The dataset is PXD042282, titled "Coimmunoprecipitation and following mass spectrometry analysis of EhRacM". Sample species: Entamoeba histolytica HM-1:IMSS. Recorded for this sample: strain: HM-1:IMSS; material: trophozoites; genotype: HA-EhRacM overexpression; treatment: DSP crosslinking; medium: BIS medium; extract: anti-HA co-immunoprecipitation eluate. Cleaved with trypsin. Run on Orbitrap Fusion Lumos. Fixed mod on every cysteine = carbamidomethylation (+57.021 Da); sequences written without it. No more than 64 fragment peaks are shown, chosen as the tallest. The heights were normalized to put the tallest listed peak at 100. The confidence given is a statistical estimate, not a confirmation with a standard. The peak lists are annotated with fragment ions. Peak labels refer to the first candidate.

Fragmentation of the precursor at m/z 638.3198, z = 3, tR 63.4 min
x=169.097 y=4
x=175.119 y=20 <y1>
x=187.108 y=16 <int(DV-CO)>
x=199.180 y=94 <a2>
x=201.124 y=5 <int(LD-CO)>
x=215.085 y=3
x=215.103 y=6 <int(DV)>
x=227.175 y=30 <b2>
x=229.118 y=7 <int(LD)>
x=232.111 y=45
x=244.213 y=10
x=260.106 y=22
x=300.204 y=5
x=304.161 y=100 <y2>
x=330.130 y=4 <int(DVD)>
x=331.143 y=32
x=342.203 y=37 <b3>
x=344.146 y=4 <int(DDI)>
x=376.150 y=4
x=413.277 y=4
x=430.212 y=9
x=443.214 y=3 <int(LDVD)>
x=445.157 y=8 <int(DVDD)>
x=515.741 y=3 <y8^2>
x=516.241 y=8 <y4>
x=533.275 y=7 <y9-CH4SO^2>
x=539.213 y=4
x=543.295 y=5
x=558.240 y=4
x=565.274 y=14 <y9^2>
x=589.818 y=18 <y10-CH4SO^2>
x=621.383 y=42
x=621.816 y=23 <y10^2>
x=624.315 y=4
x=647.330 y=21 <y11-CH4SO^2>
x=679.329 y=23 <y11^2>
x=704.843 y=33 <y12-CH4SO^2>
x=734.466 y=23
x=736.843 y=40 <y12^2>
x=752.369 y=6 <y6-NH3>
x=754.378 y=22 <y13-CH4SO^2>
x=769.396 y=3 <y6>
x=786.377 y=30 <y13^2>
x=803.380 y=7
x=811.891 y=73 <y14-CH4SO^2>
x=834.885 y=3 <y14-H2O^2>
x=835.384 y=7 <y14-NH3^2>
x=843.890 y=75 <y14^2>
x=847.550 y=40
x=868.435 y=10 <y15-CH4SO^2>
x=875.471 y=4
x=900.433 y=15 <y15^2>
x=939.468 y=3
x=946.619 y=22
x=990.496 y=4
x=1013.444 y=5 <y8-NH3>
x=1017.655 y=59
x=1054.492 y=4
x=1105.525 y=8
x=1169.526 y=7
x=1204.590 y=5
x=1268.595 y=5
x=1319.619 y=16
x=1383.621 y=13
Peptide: LLDVDDIVNM[+15.9949]PRPDER [firm]
Mods: oxidation on M10
Formula: C80H133N23O29S
Calculated monoisotopic mass: 1911.9360 Da
Backbone bonds with an ion: 12 of 15
Order not fixed by the main ion series: N9-M10, P11-R12, P13-D14
Probable second peptide in the scan: CVAVLLPHVIR, 2+, precursor 638.88. Ions: 260.106 is b2 | 331.143 is b3 | 430.212 is b4 | 543.295 is b5 | 621.383 is y5 | 734.466 is y6 | 847.550 is y7 | 946.619 is y8 | 1017.655 is y9